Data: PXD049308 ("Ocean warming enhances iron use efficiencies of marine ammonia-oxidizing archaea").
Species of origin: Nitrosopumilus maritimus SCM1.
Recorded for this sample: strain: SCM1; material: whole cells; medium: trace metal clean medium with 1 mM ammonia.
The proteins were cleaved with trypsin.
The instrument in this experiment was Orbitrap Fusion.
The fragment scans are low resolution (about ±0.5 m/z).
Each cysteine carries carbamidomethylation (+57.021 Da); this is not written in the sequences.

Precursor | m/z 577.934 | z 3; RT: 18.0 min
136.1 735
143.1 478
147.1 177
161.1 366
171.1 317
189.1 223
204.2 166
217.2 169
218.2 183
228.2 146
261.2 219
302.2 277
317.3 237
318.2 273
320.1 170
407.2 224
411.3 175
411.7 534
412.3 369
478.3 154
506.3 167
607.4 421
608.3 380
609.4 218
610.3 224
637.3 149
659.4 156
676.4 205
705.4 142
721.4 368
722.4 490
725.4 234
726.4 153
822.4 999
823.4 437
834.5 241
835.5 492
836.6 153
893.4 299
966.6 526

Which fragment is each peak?
147.1 = y1, 218.2 = y2, 610.3 = y5, 725.4 = y6, 822.4 = y7, 411.7 = y7^2, 893.4 = y8, 171.1 = b2, 217.2 = b4^2, 676.4 = b6, 478.3 = y4-NH3, 659.4 = b6-NH3, 411.3 = b7-H2O^2, 143.1 = a2, 136.1 = immonium Y, 823.4 = y7 M+1

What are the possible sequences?
1) AVVYNEYAPDDNYAK | secure

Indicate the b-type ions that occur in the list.
b2, b4 and b6.

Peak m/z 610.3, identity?
That's y5 at m/z 610.3, in other words the last 5 residues (DNYAK), charge 1+.

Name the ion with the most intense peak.
The peak at m/z 822.4 is y7: the last 7 residues (PDDNYAK), charge 1+.